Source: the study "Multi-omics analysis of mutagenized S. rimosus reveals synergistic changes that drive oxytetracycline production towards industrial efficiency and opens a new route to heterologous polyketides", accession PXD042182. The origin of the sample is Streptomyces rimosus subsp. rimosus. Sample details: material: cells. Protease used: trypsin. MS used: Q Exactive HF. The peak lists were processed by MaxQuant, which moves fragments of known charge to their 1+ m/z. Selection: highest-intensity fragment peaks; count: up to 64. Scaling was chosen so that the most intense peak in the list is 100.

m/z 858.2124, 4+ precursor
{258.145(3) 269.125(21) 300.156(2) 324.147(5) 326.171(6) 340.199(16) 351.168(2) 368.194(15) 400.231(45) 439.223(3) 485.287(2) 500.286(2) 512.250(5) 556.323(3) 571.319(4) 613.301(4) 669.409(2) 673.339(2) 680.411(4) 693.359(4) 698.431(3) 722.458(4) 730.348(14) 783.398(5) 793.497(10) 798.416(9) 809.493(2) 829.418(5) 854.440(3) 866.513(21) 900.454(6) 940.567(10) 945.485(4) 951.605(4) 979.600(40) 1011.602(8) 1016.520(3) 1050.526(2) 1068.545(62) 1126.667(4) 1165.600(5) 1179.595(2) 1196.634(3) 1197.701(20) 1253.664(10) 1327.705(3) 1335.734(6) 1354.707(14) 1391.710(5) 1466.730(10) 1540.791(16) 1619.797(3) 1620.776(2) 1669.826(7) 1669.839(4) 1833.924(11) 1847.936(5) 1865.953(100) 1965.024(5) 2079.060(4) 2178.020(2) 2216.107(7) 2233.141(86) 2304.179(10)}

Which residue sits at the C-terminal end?
R (arginine).

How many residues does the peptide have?
35 residues.

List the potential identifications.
{"SVAGGKPVLGLFAPGNVPVEWTGKPAAVGGTDPQR": "99%"}

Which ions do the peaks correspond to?
400.231 -> y3, 730.348 -> y7, 829.418 -> y8, 900.454 -> y9, 1068.545 -> y11, 1196.634 -> y12, 1253.664 -> y13, 1354.707 -> y14, 1540.791 -> y15, 1669.826 -> y16, 1865.953 -> y18, 1965.024 -> y19, 2079.060 -> y20, 2233.141 -> y22, 2304.179 -> y23, 258.145 -> b3, 500.286 -> b6, 809.493 -> b9, 866.513 -> b10, 979.600 -> b11, 1126.667 -> b12, 1197.701 -> b13, 1050.526 -> y11-H2O, 1847.936 -> y18-H2O, 2216.107 -> y22-NH3, 951.605 -> a11, 269.125 -> int PGN, 326.171 -> int PVE, 340.199 -> int GGKP, 368.194 -> int PGNV, 512.250 -> int PVEW, 613.301 -> int PVEWT